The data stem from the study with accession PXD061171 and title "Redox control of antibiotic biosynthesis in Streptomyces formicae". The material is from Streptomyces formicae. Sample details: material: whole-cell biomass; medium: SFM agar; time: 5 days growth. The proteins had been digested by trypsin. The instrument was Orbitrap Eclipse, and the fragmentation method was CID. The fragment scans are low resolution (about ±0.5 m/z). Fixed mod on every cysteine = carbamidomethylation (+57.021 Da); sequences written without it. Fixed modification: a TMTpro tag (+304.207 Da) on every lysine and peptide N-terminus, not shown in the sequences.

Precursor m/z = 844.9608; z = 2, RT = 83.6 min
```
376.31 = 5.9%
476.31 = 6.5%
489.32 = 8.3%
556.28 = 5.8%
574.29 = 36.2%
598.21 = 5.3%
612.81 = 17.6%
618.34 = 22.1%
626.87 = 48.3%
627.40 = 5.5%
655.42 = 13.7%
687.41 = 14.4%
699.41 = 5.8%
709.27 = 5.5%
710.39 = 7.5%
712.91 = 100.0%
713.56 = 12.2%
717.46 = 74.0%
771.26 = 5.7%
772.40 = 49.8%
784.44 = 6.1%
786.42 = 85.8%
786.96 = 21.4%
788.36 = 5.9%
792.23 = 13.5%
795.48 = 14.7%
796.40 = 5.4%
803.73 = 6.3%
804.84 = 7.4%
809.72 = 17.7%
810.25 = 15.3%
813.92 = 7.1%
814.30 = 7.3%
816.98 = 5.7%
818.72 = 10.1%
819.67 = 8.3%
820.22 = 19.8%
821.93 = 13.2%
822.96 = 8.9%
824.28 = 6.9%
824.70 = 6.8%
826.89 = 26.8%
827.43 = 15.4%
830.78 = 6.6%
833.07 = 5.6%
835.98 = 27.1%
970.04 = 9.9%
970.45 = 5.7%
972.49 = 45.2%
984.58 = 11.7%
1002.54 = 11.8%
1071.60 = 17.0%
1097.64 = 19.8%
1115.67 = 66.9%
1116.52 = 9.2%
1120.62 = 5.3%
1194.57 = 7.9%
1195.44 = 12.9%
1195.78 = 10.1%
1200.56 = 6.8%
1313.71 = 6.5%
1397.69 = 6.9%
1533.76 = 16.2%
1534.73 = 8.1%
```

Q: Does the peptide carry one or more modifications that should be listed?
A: None.

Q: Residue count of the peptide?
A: Number of residues: 13.

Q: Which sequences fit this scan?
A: ALEVPSTLHGDFV
Confidence: 99%

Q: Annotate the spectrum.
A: y5 = 574.29, y6 = 687.41, y7 = 788.36, y9 = 972.49, y10 = 1071.60, y11 = 1200.56, y12 = 1313.71, b1 = 376.31, b2 = 489.32, b3 = 618.34, b4 = 717.46, b7 = 1002.54, b8 = 1115.67, b9++ = 626.87, b10++ = 655.42, b11++ = 712.91, y5-H2O = 556.28, b4-H2O = 699.41, b7-H2O = 984.58, b8-H2O = 1097.64, b12++ or a5 = 786.42, prec-H2O++ = 835.98, b8 iso1 = 1116.52

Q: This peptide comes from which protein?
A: Radical SAM domain protein (KY5_6968c, A0A291QKE9), residues 389 to 401.

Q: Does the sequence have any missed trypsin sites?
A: No missed sites.

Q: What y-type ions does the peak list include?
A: y5, y6, y7, y9, y10, y11 and y12.

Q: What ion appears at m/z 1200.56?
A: The signal at m/z 1200.56 is annotated y11: the last 11 residues (EVPSTLHGDFV), charge 1+.